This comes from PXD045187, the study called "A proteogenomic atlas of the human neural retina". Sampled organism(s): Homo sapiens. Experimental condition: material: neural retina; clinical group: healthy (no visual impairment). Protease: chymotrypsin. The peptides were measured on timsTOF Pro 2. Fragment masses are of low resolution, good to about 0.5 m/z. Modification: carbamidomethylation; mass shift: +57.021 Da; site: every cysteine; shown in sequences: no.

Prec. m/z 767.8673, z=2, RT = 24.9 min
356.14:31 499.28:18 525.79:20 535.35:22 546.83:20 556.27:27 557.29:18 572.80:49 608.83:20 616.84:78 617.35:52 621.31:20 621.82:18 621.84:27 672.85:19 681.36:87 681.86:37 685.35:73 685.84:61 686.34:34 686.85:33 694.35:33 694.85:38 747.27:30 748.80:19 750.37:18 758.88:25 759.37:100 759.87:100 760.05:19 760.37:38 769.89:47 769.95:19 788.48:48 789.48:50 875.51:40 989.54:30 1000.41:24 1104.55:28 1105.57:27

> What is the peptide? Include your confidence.
(ac)-MEQDNSPRKIQF
Estimated probability: 0.99

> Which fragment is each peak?
535.35 y4+
616.84 y10++
621.31 b10++
681.36 y11++
685.35 b11++
747.27 b6+
758.88 precursor-H2O++
788.48 y6+
875.51 y7+
989.54 y8+
1000.41 b8+
1104.55 y9+